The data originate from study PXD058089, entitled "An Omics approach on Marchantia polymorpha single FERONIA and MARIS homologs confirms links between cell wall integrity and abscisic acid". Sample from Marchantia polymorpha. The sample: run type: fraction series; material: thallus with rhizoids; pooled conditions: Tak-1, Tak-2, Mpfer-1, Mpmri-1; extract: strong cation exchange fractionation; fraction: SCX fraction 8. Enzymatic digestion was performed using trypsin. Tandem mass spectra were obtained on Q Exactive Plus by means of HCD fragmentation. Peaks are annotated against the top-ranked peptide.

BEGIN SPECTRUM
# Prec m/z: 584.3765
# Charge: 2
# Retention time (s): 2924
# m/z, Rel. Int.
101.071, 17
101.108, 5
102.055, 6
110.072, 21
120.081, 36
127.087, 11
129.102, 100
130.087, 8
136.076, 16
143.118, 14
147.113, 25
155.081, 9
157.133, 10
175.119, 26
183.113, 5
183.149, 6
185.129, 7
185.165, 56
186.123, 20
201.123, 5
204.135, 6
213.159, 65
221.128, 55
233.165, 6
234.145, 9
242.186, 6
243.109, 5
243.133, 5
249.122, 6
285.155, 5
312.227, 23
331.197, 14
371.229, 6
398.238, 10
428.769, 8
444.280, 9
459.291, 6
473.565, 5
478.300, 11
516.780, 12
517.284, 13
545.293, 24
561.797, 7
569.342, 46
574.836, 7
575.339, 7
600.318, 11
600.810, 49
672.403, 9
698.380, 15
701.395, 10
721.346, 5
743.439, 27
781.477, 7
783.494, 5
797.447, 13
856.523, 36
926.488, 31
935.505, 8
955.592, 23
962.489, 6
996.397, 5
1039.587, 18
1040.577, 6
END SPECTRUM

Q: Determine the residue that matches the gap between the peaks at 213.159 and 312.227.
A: Peak-to-peak difference 99.068; matches valine (V), residue mass 99.068.

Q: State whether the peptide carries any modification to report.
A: No modification to report.

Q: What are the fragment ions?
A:
mz,ion
147.113,y1 +K
234.145,y2 +S
331.197,y3 +P
459.291,y4 +K
672.403,y6 +NV
743.439,y7 +A
856.523,y8 +L
428.769,y8²⁺
955.592,y9 +V
478.300,y9²⁺
213.159,b2 +VL
312.227,b3 +V
129.102,y1-H2O
130.087,y1-NH3
185.165,a2
285.155,int(ANV)
398.238,int(VLAN)
101.108,K immonium

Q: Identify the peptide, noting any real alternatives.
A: VLVLANVKPSK
Probability correct: 99%
Probably mixed in: KLEVEPPLSR/2 at m/z 584.34, with y1 175.119, b2 242.186, b3 371.229, y5 569.342, y6 698.380, y7 797.447, y8 926.488